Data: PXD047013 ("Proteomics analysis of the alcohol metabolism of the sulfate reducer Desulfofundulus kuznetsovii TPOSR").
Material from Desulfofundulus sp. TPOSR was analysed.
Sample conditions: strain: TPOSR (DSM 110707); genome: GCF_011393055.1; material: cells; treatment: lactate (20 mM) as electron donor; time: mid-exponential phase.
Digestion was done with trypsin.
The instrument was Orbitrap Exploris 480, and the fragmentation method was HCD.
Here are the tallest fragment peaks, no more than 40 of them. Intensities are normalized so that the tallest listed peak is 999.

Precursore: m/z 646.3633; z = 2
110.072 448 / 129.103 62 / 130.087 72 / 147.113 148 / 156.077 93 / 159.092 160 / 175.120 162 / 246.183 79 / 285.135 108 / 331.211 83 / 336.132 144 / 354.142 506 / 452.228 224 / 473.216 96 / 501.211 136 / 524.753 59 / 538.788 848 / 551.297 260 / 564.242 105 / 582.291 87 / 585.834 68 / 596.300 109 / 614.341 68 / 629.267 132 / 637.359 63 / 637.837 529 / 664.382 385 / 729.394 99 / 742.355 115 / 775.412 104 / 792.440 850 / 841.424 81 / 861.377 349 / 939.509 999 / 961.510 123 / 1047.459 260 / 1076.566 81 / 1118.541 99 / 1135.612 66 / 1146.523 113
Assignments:
  637.837 precursor-NH3 2+
  175.120 y1
  961.510 b9
  331.211 y3
  1135.612 y11
  637.359 precursor-H2O 2+
What it could be:
1. RVTSGAIFEVGR | 0.90
Modified residues: none
Formula: C56H94N18O17
Calculated monoisotopic mass: 1290.7044 Da
Cleavages seen: 3 of 11
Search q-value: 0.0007
Stretches of unproven order: V2-E9, V10-G11